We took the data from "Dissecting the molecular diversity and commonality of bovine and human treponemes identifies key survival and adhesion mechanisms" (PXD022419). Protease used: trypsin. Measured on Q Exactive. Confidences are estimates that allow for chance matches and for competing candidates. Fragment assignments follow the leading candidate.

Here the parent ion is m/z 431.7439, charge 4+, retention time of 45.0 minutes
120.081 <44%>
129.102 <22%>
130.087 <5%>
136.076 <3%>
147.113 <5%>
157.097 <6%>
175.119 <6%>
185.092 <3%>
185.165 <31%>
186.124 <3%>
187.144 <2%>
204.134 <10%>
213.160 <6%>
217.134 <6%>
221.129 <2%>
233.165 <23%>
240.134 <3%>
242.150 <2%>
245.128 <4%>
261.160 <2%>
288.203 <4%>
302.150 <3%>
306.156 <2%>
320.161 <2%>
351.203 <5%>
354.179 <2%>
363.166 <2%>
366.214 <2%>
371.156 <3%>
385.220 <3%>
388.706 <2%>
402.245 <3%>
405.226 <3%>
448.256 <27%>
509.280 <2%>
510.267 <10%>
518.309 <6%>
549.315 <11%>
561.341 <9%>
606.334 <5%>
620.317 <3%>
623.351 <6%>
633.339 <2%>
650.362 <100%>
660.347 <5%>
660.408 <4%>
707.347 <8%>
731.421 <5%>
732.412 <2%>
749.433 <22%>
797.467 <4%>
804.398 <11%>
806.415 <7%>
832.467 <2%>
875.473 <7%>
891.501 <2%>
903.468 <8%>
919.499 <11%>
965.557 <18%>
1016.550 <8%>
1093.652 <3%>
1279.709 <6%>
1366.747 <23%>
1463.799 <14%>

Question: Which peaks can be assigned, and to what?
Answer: y1+ at 147.113, y2+ at 204.134, y3+ at 351.203, y4+ at 448.256, y5+ at 561.341, y6+ at 660.408, y7+ at 797.467, y9+ at 965.557, y10+ at 1093.652, y12+ at 1279.709, y13+ at 1366.747, y14+ at 1463.799, b2+ at 261.160, y1-H2O+ at 129.102, y1-NH3+ at 130.087, y2-H2O+ at 186.124, a2+ at 233.165, int(PFG) at 302.150, int(PAH) at 306.156, int(PSGE) at 371.156, int(PAHV) at 405.226, int(PAHVL) at 518.309, immonium F at 120.081

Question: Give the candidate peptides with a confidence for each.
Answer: LFPSGEKPAHVLPFGK - 0.99
Looks chimeric with: IVTFNIR (2+), giving y1+ at 175.119, b2+ at 213.160, y2+ at 288.203, y3+ at 402.245, y4+ at 549.315, y5+ at 650.362, y6+ at 749.433